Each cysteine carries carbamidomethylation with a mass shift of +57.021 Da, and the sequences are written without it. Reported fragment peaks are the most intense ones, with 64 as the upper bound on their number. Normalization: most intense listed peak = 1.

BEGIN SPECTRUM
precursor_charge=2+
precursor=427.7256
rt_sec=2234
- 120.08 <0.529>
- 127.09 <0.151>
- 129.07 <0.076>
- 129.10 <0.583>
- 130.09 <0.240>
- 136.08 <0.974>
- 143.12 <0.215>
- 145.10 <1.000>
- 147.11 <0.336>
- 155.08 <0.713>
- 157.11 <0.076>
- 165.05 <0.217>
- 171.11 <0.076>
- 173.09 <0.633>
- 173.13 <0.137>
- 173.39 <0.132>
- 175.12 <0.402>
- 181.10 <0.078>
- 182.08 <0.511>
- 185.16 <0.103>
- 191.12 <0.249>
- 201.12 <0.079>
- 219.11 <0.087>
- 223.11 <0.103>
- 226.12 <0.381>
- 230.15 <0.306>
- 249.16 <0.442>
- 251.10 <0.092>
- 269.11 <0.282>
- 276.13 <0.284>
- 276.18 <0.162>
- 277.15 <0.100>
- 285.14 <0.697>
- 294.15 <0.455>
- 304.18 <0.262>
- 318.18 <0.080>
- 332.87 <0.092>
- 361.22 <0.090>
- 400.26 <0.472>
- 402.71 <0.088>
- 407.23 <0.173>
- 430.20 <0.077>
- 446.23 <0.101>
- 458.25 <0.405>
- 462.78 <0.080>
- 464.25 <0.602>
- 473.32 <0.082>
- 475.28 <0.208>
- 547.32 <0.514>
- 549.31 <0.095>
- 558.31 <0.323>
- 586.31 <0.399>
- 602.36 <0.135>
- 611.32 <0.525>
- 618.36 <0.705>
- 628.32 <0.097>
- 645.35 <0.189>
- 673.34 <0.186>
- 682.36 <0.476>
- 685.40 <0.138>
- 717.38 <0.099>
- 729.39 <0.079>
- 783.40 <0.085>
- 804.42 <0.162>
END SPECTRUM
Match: ATAFGLM(ox)K (secure, 99%)
Modifications: oxidation on M7
Calculated monoisotopic mass: 853.4368 Da
Precursor error: -0.1 ppm
Bond coverage: 7 of 7
Observed mass: 853.437 Da
Residues the ladder does not order: none
Labelled peaks: {"147.11": "y1", "294.15": "y2", "407.23": "y3", "464.25": "y4", "611.32": "y5", "682.36": "y6", "783.40": "y7", "173.09": "b2", "129.10": "y1-18", "130.09": "y1-17", "230.15": "y2-64", "400.26": "y4-64", "547.32": "y5-64", "618.36": "y6-64", "155.08": "b2-18", "226.12": "b3-18", "430.20": "b5-18", "145.10": "a2", "276.13": "int. AFG", "318.18": "int. FGL", "120.08": "imm. F"}

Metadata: Fecal microbes isolated by differential centrifugation; triflic acid protein extraction, reduction, alkylation, trypsin digestion (or FP-probe streptavidin enrichment); C18 desalting; 4 h nano C18 gradient; Orbitrap Fusion DDA, MS1 120K, MS2 30K. Conditions of this sample: organism: human gut microbiota; material: fecal microbes (stool). Protein cleavage by trypsin. The mass spectrometer used was Orbitrap Fusion, with HCD as the fragmentation method.